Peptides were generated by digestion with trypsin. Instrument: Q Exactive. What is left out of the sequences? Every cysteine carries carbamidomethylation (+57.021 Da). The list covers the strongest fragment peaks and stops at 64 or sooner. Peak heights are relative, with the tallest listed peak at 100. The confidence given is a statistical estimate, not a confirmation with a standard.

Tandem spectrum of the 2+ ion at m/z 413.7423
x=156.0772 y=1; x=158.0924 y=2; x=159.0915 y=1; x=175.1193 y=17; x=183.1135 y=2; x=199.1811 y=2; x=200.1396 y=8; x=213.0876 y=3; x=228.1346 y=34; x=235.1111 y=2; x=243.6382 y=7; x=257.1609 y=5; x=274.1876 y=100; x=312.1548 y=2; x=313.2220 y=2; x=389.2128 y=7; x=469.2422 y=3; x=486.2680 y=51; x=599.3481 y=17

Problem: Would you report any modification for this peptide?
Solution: None to report.

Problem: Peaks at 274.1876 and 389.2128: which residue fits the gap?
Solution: The separation is 115.0252, consistent with aspartate (D) at residue mass 115.0269.

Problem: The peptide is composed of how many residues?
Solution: It contains 8 residues.

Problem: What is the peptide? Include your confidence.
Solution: GGILPDVR
Reliability: 99%

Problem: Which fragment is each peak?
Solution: [(158.0924, "y1-NH3"), (175.1193, "y1"), (200.1396, "a3"), (213.0876, "PD internal"), (228.1346, "b3"), (243.6382, "y4++"), (257.1609, "y2-NH3"), (274.1876, "y2"), (312.1548, "PDV internal"), (389.2128, "y3"), (469.2422, "y4-NH3"), (486.2680, "y4"), (599.3481, "y5")]

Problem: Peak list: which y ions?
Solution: y1, y2, y3, y4 and y5.

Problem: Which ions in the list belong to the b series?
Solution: b3.